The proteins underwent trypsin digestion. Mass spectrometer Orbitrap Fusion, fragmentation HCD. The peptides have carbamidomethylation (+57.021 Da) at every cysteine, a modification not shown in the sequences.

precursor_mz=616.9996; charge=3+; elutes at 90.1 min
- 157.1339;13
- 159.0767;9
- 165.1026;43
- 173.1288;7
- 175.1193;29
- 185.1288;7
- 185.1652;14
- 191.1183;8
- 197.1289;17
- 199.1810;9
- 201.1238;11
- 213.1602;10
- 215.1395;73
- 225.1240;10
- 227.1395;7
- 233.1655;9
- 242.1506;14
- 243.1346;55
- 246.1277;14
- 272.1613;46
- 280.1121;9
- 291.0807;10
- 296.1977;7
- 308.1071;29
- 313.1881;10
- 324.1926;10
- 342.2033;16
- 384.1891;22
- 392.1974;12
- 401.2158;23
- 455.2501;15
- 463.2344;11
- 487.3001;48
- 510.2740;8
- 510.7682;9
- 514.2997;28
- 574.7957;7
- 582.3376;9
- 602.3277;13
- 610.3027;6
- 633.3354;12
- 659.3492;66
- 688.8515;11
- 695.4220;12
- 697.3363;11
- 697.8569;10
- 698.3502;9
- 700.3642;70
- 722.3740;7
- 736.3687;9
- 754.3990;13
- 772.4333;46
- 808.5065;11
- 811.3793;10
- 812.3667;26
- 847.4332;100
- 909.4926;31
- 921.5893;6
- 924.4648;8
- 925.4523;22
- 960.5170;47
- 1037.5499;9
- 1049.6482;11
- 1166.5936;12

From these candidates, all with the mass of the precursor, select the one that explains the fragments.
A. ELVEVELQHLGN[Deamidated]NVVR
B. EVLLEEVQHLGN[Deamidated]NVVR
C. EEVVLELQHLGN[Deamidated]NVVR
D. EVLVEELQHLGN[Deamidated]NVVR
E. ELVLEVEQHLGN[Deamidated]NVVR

E, ELVLEVEQHLGN[Deamidated]NVVR. Matching b and y ions: 11 for A, 12 for B, 8 for C, 10 for D and 14 for E.

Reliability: near certain
Peak assignments:
* 175.1193 = y1+
* 487.3001 = y4+
* 602.3277 = y5+
* 659.3492 = y6+
* 772.4333 = y7+
* 909.4926 = y8+
* 455.2501 = y8++
* 1037.5499 = y9+
* 1166.5936 = y10+
* 633.3354 = y11++
* 697.8569 = y12++
* 754.3990 = y13++
* 243.1346 = b2+
* 342.2033 = b3+
* 510.7682 = y9-NH3++
* 574.7957 = y10-H2O++
* 688.8515 = y12-H2O++
* 225.1240 = b2-H2O+
* 324.1926 = b3-H2O+
* 215.1395 = a2+
* 313.1881 = int(NVV)